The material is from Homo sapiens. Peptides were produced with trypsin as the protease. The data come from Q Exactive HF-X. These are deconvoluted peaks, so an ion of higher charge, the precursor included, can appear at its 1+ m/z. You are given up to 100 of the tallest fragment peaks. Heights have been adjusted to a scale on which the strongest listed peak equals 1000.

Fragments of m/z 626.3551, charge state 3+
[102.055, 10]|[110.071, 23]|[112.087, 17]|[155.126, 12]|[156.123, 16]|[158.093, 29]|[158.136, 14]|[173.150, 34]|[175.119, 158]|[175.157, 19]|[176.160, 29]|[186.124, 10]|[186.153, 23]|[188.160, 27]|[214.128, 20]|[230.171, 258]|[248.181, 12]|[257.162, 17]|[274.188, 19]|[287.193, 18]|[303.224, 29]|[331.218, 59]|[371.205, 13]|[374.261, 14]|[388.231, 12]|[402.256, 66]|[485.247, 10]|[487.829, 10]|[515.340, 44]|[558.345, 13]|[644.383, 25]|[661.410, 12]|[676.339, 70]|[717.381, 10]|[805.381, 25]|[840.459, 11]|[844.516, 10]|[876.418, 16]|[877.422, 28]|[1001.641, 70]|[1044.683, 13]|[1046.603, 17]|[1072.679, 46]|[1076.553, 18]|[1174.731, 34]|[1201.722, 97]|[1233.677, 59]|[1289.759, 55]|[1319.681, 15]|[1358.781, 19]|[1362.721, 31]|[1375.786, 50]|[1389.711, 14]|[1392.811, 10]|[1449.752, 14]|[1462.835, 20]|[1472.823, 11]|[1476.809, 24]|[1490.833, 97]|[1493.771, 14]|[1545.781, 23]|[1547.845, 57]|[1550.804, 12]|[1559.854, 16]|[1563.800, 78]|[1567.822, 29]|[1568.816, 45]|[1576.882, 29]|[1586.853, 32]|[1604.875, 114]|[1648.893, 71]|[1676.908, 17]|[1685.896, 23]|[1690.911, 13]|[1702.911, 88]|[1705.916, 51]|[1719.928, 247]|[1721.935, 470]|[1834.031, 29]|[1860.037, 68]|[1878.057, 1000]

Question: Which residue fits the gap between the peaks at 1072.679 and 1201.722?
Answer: For a gap of 129.043, the match is glutamate (E), with residue mass 129.043.

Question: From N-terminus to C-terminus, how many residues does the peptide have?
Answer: Its length is 13 residues.

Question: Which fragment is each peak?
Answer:
  175.119 y1 +R
  274.188 y2 +V
  388.231 y3 +N
  676.339 y6 +SSN
  805.381 y7 +E
  876.418 y8 +A
  1233.677 y9 +K(tmt)
  1362.721 y10 +E
  331.218 b1 +(tmt)-T
  402.256 b2 +A
  515.340 b3 +I
  644.383 b4 +E
  1001.641 b5 +K(tmt)
  1072.679 b6 +A
  1201.722 b7 +E
  1375.786 b9 +SS
  158.093 y1-NH3
  257.162 y2-NH3
  371.205 y3-NH3
  485.247 y4-NH3
  1586.853 b11-NH3
  303.224 a1
  374.261 a2
  1044.683 a6
  558.345 internal-EK(tmt)A
  102.055 E immonium
  112.087 R-NH3 immonium
  230.171 cleaved tag

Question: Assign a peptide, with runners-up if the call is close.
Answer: (tmt)-TAIEK(tmt)AESSNNVR - secure